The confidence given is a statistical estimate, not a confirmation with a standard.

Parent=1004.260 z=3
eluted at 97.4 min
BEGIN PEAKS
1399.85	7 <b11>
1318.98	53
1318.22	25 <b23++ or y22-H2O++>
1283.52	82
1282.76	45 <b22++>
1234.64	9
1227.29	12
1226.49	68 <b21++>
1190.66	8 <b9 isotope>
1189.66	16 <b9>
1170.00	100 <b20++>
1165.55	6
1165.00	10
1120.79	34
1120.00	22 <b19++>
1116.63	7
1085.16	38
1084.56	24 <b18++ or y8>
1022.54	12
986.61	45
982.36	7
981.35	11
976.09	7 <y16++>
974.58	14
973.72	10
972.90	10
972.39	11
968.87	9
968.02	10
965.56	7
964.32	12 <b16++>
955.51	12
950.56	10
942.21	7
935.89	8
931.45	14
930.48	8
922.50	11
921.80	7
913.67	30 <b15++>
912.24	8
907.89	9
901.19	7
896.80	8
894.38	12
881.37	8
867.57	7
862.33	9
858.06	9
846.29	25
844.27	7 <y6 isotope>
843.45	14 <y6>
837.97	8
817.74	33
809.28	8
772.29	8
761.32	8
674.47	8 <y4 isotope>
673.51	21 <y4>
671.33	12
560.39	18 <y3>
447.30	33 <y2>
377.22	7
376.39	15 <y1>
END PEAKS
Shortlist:
- [TMT6plex]-AGLITNFNEPINQIATQIAVLIAK[TMT6plex] 90%
PTMs: a TMT 6/10/11-plex tag on the N-terminus and a TMT 6/10/11-plex tag on K24
Molecular formula: C132[13C]8H234N32[15N]2O38
Theoretical neutral mass: 3009.7632 Da
Share of listed intensity explained: 42%
Cleavages seen: 11 of 23
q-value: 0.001
From protein: Importin-11 (Ipo11, Q8K2V6)
Protein positions: 92-115
Organism: Mus musculus
Order not fixed by the main ion series: A1-N8, P10-I11, N12-A15, Q17-I18

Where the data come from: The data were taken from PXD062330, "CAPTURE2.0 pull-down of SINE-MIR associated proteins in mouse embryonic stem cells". The analysed material came from Mus musculus. Experimental condition: strain: embryonic stem cells; material: cells; extract: CAPTURE2.0 biotin pull-down (biotinylated dCas9 with MIR-targeting sgRNAs). Enzyme used for proteolysis: trypsin. Run on Orbitrap Eclipse, fragmented with CID. Expect fragment mass errors of up to 0.5 m/z.